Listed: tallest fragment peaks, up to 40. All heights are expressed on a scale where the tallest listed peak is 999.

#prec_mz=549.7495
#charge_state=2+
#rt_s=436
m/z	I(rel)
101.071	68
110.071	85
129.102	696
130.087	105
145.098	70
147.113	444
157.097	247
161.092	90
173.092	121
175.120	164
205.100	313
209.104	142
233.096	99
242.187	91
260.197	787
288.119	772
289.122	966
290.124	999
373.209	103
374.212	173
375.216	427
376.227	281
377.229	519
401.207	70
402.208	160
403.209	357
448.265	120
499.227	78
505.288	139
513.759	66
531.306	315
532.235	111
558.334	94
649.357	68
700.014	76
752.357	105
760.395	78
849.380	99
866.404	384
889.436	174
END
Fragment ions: 147.113 y1 +K; 649.357 y6; 752.357 y7 +C; 866.404 y8 +N; 499.227 y9^2 +M; 233.096 b2 +TM; 129.102 y1-H2O; 130.087 y1-NH3; 849.380 y8-NH3; 205.100 a2
Ranked matches: {"TMNCTDKTGK": 0.99}
Chemical formula: C42H75N13O17S2
Monoisotopic mass: 1097.4845 Da
Precursor error: -0.1 ppm
Explained intensity: 23%
Bond coverage: 5 of 9
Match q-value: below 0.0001
Organism: Akkermansia muciniphila
Measured neutral mass: 1097.484 Da

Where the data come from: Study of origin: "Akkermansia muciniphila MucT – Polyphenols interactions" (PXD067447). Sample species: Akkermansia muciniphila ATCC BAA-835. Sample conditions: strain: MucT (ATCC BAA-835); material: cells; medium: basal medium; treatment: vehicle control; time: 21 h. Protein cleavage by trypsin. Peptides were fragmented with HCD and the spectra were recorded on Orbitrap Exploris 480.